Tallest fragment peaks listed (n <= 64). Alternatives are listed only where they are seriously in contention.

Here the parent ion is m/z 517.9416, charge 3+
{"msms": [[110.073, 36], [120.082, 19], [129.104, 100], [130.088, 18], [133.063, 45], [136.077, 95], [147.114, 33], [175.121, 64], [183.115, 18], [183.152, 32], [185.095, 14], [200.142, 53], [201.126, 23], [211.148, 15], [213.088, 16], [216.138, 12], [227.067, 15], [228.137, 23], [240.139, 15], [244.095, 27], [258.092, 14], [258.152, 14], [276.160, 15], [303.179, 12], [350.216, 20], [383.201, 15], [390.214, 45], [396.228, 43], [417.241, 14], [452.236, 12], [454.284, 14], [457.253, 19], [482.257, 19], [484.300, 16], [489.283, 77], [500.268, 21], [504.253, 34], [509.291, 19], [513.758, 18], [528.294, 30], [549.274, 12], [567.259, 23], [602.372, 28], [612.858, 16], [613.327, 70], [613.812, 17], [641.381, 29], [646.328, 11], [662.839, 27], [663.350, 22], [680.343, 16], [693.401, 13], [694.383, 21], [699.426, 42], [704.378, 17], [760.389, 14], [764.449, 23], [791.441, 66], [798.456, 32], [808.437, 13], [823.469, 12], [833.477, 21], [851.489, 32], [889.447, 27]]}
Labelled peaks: y1 +R 175.12 | y3 +QS 390.21 | y7 889.45 | y8++ +H 513.76 | y9++ +A 549.27 | y12++ +VGA 662.84 | b2 +NL 228.14 | y4-H2O 500.27 | b7-NH3 646.33 | b13-H2O++ 680.34 | a2 200.14 | imm H 110.07
Top candidate: NLVGAAHEELQQSR
ID confidence: 0.98
Modifications: none; Mass error: +14.7 ppm; Bond coverage: 6 of 13; Species: Homo sapiens; Observed mass: 1550.803 Da

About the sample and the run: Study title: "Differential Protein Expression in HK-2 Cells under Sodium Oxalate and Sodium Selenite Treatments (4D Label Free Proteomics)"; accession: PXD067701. Origin (species): Homo sapiens. Experimental condition: strain: HK-2; material: cells; treatment: sodium oxalate. Proteins were digested with trypsin. The spectra come from Q Exactive, and fragmentation was by HCD.